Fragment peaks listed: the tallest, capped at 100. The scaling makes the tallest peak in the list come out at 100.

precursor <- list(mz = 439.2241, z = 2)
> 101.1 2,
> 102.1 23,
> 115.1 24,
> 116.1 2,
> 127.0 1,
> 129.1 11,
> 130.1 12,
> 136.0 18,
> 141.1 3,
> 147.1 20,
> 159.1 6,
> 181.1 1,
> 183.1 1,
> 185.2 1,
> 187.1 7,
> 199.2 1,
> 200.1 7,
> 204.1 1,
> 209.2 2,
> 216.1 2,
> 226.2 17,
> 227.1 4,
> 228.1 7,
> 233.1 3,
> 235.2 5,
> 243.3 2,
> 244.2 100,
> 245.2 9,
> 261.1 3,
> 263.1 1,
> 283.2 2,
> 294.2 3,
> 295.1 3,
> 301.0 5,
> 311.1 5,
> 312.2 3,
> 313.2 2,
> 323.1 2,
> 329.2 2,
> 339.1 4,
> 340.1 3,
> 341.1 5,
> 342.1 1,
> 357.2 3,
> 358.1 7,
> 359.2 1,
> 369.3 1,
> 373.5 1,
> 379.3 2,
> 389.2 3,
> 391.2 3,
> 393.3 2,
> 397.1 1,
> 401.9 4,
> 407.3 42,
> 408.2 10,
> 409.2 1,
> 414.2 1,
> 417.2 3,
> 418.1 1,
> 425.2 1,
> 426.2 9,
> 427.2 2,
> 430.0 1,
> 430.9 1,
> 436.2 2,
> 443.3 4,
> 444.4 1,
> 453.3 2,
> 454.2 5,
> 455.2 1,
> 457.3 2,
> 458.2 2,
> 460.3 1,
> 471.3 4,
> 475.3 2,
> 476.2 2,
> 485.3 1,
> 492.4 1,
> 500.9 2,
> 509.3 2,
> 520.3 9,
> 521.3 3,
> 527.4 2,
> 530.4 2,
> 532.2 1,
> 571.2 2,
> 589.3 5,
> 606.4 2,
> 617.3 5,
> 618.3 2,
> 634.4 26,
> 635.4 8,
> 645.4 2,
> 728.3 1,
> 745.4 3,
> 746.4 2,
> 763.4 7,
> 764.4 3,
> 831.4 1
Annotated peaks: 147.1 (y1+ +K), 244.2 (y2+ +P), 407.3 (y3+ +Y), 520.3 (y4+ +I), 634.4 (y5+ +N), 763.4 (y6+ +E), 115.1 (b2+ +GG), 358.1 (b4+ +EN), 471.3 (b5+ +I), 129.1 (y1-H2O+), 130.1 (y1-NH3+), 389.2 (y3-H2O+), 745.4 (y6-H2O+), 341.1 (b4-NH3+), 454.2 (b5-NH3+), 443.3 (a5+), 226.2 (y2-H2O+ or b3-H2O+), 136.0 (Imm-Y), 359.2 (b4+ isotope), 408.2 (y3+ isotope), 455.2 (b5-NH3+ isotope), 521.3 (y4+ isotope), 635.4 (y5+ isotope), 764.4 (y6+ isotope)
Sequence: GGENIYPK, probability 0.99
Modified residues: none
Cleavages seen: 6 of 7
Taxon: Ruminiclostridium cellulolyticum
Residues whose order the peaks leave open: none

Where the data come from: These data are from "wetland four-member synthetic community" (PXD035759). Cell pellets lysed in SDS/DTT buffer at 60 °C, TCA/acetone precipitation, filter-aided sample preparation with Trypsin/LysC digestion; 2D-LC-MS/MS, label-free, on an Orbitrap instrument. Recorded for this sample: organism: Ruminiclostridium cellulolyticum + Desulfovibrio vulgaris + Methanospirillum hungatei + Methanosaeta concilii; strain: H10 + Hildenborough + JF-1 + GP6; material: cells (quad-culture cell pellet); medium: modified VM medium with 10 g/L cellulose. Enzyme: trypsin. Instrument: LTQ Orbitrap Elite, HCD. Fragment m/z values are accurate only to about 0.5.